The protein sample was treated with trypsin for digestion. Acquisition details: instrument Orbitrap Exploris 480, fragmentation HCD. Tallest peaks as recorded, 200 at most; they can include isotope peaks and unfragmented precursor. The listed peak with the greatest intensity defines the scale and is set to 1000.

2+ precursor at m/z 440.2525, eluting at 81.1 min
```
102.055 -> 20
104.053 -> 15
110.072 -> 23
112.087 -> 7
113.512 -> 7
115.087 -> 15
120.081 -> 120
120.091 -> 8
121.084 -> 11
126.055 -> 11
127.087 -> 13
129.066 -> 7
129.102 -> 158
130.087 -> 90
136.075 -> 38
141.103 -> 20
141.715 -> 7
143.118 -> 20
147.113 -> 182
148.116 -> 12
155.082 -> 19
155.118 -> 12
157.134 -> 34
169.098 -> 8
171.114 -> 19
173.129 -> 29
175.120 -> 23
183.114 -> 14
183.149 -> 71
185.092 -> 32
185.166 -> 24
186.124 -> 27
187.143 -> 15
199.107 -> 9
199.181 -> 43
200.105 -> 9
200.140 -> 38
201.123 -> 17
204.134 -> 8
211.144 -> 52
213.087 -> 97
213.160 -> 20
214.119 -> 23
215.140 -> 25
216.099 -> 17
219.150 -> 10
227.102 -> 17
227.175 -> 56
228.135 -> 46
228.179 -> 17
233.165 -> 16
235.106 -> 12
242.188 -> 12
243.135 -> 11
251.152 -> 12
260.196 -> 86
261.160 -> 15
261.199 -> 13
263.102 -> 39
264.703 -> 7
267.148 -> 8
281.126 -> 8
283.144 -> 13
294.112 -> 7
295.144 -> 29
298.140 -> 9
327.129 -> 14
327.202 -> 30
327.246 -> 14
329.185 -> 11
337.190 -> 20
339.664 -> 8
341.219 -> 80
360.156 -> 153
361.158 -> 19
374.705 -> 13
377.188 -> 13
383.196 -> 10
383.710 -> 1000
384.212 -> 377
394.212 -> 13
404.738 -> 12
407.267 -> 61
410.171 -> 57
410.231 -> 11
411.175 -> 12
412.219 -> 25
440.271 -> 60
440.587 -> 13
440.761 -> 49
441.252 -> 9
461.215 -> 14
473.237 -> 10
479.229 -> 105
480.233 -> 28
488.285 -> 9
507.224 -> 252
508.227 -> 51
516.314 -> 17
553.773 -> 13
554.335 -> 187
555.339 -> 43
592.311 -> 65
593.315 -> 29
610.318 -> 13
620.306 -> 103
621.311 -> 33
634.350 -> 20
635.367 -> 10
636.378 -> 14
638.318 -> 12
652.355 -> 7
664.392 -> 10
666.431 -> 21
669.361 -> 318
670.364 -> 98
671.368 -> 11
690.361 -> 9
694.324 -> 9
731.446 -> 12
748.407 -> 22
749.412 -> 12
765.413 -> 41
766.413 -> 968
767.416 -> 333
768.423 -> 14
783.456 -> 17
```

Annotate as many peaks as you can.
120.081 imm F, 121.084 imm F isotope, 129.102 y1-H2O, 130.087 y1-NH3, 147.113 y1, 148.116 y1 isotope, 183.149 a2, 185.092 int PD-CO, 211.144 b2, 213.087 int PD, 233.165 int FI-CO, 235.106 int DF-CO, 242.188 y2-H2O, 260.196 y2, 261.160 int FI, 261.199 y2 isotope, 263.102 int DF, 267.148 int FF-CO, 295.144 int FF, 360.156 int PDF, 361.158 int PDF isotope, 374.705 y6-H2O++, 383.710 y6++, 384.212 y6++ isotope, 407.267 y3, 410.171 int DFF, 411.175 int DFF isotope, 473.237 b4, 507.224 int PDFF, 508.227 int PDFF isotope, 554.335 y4, 555.339 y4 isotope, 592.311 a5, 593.315 a5 isotope, 620.306 b5, 621.311 b5 isotope, 669.361 y5, 670.364 y5 isotope, 671.368 y5 2nd isotope, 748.407 y6-H2O, 749.412 y6-H2O isotope, 766.413 y6, 767.416 y6 isotope, 768.423 y6 2nd isotope

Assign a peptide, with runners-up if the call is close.
IPDFFIK
Confidence: 0.99
Other candidates: nothing close

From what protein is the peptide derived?
Putative N-acetyltransferase YvbK (yvbK, A0A6N2XDD7, Bacteroides intestinalis), residues 119 to 125 (other genes whose proteins hold it: 2).

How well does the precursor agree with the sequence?
Against the calculated m/z of 440.2524, the error is +0.3 ppm.

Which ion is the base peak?
m/z 383.710, ion y6++, the last 6 residues (PDFFIK), charge 2+.

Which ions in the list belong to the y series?
y1, y2, y3, y4, y5 and y6.